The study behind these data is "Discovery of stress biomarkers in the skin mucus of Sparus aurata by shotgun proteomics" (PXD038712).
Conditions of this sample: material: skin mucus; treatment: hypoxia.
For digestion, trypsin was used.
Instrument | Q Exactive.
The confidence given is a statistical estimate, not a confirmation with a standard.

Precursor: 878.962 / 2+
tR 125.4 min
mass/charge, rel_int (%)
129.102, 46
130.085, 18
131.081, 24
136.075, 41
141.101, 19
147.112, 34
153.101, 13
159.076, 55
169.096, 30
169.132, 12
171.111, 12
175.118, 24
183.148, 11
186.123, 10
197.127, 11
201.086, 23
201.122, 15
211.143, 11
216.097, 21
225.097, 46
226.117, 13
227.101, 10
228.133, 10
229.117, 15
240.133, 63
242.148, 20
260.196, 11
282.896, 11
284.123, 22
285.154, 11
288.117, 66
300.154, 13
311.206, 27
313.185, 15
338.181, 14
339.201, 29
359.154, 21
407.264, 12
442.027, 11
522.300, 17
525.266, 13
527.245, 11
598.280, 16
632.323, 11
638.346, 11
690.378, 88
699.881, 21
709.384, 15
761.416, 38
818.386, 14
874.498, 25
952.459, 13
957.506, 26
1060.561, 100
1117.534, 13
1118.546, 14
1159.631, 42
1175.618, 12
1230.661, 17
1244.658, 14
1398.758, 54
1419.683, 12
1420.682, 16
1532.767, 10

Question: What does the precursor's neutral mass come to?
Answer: With 1.00728 as the proton mass, (m/z − 1.00728) × 2 = 1755.909 Da.

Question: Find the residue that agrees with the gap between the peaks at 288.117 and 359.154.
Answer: That is a gap of 71.037, so it matches alanine (A) (residue mass 71.037).

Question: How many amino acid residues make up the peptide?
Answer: A total of 18 residues.

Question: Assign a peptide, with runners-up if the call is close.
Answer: SAEAPAAVGELAPADFLK, firm

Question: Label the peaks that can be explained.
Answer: 129.102 y1-H2O; 130.085 y1-NH3; 131.081 a2; 141.101 int(AP-CO); 147.112 y1; 159.076 b2; 169.096 int(AP); 171.111 int(AV); 201.086 int(AE); 228.133 int(AVG); 240.133 int(APA); 242.148 int(AAV); 260.196 y2; 284.123 int(PAD); 288.117 b3; 300.154 int(GEL); 339.201 int(PAAV); 359.154 b4; 407.264 y3; 525.266 int(PAAVGE); 527.245 b6; 598.280 b7; 690.378 y6; 699.881 y14 2+; 761.416 y7; 874.498 y8; 1060.561 y10; 1159.631 y11; 1230.661 y12; 1398.758 y14